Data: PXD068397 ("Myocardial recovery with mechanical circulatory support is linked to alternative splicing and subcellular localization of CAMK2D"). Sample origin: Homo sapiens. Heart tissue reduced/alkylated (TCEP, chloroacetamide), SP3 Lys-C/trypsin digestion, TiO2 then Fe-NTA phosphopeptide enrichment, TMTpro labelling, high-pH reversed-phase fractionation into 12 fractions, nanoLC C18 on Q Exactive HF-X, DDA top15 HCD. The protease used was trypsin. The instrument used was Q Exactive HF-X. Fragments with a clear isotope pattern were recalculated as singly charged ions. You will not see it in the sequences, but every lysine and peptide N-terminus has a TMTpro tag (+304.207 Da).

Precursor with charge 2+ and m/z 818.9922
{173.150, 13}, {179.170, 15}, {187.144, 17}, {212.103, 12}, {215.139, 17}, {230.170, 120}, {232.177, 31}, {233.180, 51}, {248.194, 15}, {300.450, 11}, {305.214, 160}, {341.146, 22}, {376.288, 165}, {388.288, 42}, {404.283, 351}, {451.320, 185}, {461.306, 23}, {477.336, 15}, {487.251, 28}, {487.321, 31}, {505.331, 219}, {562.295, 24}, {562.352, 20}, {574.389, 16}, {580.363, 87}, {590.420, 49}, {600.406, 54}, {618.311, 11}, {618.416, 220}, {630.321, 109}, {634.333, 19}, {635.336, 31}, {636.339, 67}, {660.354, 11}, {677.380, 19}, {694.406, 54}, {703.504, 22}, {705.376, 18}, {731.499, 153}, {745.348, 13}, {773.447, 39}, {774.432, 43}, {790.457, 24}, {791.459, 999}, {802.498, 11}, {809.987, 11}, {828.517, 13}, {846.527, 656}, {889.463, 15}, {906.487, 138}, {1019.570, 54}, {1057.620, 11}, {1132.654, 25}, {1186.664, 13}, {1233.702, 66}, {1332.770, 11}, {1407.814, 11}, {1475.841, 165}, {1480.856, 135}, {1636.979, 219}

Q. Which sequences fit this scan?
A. VTLLDPNEK 99%

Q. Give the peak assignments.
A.
- int. TL-CO, 187.144
- int. PN, 212.103
- int. TL, 215.139
- cleaved tag, 305.214
- int. PNE, 341.146
- a1, 376.288
- b1, 404.283
- y1, 451.320
- a2, 477.336
- b2-H2O, 487.321
- b2, 505.331
- y2-H2O, 562.352
- y2, 580.363
- a3, 590.420
- b3-H2O, 600.406
- b3, 618.416
- y3-NH3, 677.380
- y3, 694.406
- a4, 703.504
- b4, 731.499
- y4-H2O, 773.447
- y4-NH3, 774.432
- y4, 791.459
- prec-H2O^2+, 809.987
- b5-H2O, 828.517
- b5, 846.527
- y5-NH3, 889.463
- y5, 906.487
- y6, 1019.570
- b7, 1057.620
- y7, 1132.654
- b8, 1186.664
- y8, 1233.702
- prec, 1636.979

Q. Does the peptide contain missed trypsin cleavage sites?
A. The peptide contains none.

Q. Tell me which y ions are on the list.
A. y1, y2, y3, y4, y5, y6, y7 and y8.